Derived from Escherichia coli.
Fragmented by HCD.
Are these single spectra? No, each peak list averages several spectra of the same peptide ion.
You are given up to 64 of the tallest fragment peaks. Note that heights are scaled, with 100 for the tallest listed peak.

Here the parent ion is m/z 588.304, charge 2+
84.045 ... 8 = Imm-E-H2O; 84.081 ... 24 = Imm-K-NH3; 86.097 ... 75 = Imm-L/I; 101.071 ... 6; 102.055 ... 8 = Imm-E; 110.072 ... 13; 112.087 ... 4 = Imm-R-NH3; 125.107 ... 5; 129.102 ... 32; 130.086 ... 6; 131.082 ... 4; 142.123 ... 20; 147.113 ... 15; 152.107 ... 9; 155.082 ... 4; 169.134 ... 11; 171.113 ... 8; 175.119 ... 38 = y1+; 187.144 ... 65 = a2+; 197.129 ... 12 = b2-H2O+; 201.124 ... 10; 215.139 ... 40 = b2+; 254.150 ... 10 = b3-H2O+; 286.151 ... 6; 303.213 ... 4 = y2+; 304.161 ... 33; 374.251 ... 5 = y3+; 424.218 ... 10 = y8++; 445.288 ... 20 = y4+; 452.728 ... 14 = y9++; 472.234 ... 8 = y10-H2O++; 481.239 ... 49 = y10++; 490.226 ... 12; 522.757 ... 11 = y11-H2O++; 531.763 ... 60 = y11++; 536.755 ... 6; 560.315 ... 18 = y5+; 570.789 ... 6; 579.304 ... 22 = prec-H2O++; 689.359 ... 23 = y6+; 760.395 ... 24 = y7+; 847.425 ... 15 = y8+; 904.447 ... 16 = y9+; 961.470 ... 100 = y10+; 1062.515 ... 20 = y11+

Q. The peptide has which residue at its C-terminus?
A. Arginine, R.

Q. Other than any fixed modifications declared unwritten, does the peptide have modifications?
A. No modification to report.

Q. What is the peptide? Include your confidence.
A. LTGGSAEDAAKR, firm, 99%

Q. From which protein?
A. 2-dehydro-3-deoxygluconokinase (kdgK, P37647), residues 275 to 286.